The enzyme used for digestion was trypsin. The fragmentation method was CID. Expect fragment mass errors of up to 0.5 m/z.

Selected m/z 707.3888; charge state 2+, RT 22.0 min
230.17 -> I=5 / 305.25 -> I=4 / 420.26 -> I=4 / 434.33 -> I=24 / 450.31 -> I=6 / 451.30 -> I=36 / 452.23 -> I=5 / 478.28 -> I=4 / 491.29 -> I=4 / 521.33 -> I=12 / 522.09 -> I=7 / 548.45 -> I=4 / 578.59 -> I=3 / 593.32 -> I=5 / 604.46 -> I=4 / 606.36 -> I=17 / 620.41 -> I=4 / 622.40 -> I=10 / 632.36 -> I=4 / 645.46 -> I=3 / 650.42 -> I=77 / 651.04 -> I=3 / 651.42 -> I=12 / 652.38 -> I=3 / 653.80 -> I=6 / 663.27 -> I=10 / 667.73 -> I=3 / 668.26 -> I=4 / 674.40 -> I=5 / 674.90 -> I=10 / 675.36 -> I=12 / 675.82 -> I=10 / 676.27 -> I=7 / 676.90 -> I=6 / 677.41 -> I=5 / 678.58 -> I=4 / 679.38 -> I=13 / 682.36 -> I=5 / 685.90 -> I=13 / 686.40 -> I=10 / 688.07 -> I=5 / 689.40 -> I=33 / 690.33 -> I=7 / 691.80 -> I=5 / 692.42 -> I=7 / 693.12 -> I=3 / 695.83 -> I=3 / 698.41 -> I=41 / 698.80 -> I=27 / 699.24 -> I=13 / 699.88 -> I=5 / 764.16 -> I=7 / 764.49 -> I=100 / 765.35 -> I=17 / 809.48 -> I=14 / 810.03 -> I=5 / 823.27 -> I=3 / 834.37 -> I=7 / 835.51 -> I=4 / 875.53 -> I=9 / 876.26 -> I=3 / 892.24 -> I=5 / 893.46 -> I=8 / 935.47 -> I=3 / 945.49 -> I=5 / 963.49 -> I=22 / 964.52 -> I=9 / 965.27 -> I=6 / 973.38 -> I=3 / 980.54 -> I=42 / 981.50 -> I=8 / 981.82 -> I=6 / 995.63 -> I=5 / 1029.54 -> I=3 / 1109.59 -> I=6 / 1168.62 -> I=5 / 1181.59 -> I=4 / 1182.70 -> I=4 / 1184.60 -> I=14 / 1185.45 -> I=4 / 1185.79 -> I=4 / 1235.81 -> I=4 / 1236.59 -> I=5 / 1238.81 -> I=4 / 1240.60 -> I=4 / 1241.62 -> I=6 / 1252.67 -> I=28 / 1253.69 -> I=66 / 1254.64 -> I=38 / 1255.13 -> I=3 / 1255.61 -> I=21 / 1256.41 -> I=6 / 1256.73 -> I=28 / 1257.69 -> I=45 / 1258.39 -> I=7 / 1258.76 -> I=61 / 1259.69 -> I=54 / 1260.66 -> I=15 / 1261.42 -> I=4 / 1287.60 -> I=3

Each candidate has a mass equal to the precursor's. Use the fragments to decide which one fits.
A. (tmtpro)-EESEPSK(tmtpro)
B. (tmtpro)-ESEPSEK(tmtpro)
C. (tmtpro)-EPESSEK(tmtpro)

Best fit: B
Matched b and y fragment ions: 7 for A, 10 for B and 6 for C.

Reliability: high
Fragment ions: [(434.33, "b1"), (451.30, "y1"), (452.23, "y1 M+1"), (521.33, "b2"), (622.40, "a3"), (632.36, "b3-H2O"), (650.42, "b3"), (698.41, "precursor-H2O²⁺"), (764.49, "y4"), (765.35, "y4 M+1"), (834.37, "b5"), (835.51, "b5 M+1"), (875.53, "y5-H2O"), (893.46, "y5"), (935.47, "a6"), (945.49, "b6-H2O"), (963.49, "b6"), (964.52, "b6 M+1"), (980.54, "y6"), (981.50, "y6 M+1")]